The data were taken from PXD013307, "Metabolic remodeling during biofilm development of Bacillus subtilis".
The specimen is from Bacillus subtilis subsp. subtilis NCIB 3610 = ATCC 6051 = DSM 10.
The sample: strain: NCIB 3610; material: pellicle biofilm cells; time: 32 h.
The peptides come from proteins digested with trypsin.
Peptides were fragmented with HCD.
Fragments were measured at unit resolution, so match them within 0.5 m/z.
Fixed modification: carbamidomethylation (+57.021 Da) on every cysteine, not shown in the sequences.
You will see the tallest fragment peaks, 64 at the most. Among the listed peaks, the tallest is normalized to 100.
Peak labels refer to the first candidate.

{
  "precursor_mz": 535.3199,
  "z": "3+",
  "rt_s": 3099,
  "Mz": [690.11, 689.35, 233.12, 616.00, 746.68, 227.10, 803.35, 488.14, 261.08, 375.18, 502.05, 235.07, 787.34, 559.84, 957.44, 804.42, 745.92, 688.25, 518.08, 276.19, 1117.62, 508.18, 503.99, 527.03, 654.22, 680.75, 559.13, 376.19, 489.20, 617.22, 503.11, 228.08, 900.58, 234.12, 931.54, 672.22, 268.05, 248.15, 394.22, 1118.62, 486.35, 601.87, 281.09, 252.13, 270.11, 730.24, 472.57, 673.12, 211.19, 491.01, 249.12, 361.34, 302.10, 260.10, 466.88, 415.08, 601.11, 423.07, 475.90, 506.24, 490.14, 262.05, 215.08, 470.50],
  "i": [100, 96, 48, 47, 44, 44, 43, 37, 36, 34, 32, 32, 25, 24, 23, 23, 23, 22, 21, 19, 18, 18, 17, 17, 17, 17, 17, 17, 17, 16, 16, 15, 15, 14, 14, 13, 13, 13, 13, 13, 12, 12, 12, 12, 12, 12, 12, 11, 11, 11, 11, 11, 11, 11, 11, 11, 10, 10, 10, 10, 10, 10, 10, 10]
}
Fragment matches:
- 227.10: b2
- 276.19: y2
- 375.18: y3
- 488.14: y4
- 489.20: y4 13C
- 502.05: y9++ or b9++
- 559.13: b10++ or y10++
- 616.00: y11++
- 688.25: y6
- 689.35: y12++
- 745.92: y13++
- 803.35: y7
- 804.42: y7 13C
- 931.54: y8
- 1117.62: y10
- 1118.62: y10 13C
Top candidate: ILFLDAKDSILVTR
Est. probability: 99%
Monoisotopic mass: 1602.9345 Da
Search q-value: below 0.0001
Source protein: Nucleotide-binding protein YvcJ (yvcJ, O06973)
Location: 94-107
Observed mass: 1602.938 Da
Residues whose order the peaks leave open: D5-A6, S9-I10, T13-R14